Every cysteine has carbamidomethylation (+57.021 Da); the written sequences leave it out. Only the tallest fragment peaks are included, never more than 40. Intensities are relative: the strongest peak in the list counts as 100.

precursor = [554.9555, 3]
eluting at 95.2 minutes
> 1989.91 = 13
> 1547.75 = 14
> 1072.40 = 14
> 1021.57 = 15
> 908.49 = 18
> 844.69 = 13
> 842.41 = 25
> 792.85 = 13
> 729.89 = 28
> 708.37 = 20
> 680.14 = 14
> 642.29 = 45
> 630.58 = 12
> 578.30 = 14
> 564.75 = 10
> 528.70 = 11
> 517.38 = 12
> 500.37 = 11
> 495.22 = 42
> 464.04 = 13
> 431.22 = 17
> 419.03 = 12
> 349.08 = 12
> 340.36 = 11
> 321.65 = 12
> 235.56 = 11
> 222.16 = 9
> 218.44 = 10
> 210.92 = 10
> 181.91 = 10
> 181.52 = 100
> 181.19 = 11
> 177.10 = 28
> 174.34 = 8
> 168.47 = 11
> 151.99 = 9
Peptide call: GFFDKLLSLFGM[Oxidation]SGK
Certainty: very likely, 90%
Modifications: oxidation on M12
Elemental formula: C78H119N17O21S
Theoretical neutral mass: 1661.8487 Da
Share of listed intensity explained: 41%
Bond coverage: 6 of 14
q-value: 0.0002
Species: Chlamydomonas reinhardtii
Observed mass: 1661.845 Da
Order not shown by the fragments: G1-F2, F3-L6, G11-K15
Interpreted peaks: 177.10 [a2], 321.65 [y6(2+)], 431.22 [y5-CH4SO], 495.22 [y5], 578.30 [y6-CH4SO], 642.29 [y6], 708.37 [b6], 729.89 [y13(2+)], 842.41 [y8], 908.49 [b8], 1021.57 [b9]

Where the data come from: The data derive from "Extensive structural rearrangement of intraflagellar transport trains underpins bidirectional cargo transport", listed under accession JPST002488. Sample organism: Chlamydomonas reinhardtii. The sample: strain: CC-4422 (dhc1b-3, mt+); genotype: dhc1b-3 temperature-sensitive dynein-2 heavy chain mutant; material: cilia; treatment: 34 °C for 10 hours, in situ DSSO cross-linking; medium: Tris-acetate-phosphate (TAP); extract: DSSO cross-linked peptides, size exclusion chromatography fraction; fraction: SEC C4. The peptides come from proteins digested with trypsin. The peptides were measured on Orbitrap Eclipse.